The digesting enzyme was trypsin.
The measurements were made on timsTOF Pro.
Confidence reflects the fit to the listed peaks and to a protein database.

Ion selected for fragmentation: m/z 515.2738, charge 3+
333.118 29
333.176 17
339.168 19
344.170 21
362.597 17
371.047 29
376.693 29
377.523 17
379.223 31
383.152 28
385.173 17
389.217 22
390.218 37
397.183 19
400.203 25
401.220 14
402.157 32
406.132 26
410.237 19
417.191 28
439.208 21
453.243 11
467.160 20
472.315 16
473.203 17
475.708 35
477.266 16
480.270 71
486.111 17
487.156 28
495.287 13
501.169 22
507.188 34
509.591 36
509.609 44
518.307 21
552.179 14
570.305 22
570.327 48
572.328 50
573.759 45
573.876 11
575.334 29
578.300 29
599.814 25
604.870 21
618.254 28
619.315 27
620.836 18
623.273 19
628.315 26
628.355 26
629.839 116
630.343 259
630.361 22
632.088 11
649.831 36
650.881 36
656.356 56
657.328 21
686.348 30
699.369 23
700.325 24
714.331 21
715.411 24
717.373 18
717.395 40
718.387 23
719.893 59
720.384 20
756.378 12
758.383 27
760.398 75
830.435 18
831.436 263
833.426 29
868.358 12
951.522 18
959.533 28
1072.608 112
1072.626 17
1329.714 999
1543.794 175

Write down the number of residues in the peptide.
15 residues long.

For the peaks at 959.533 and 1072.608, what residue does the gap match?
It works out to 113.075, which fits leucine or isoleucine (L/I) (residue mass 113.084).

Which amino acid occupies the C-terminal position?
Arginine (R)

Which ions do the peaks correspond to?
389.22 y3, 760.40 y7, 831.44 y8, 959.53 y9, 480.27 y9²⁺, 1072.61 y10, 572.33 y11²⁺, 629.84 y12²⁺, 1329.71 y13, 578.30 b12²⁺, 620.84 y12-H2O²⁺, 656.36 y13-H2O²⁺, 383.15 b4-H2O, 619.32 b13-NH3²⁺, 509.59 parent-NH3³⁺

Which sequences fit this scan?
DVADAIKAEGGKVDR
Reliability: 99%

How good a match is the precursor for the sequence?
Theoretical m/z = 515.2740, thus error = -0.4 ppm.

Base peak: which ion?
What appears at m/z 1329.714 is y13, namely the last 13 residues (ADAIKAEGGKVDR), charge 1+.

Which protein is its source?
Large ribosomal subunit protein bL9 (rplI, B8GVN4), residues 97 to 111.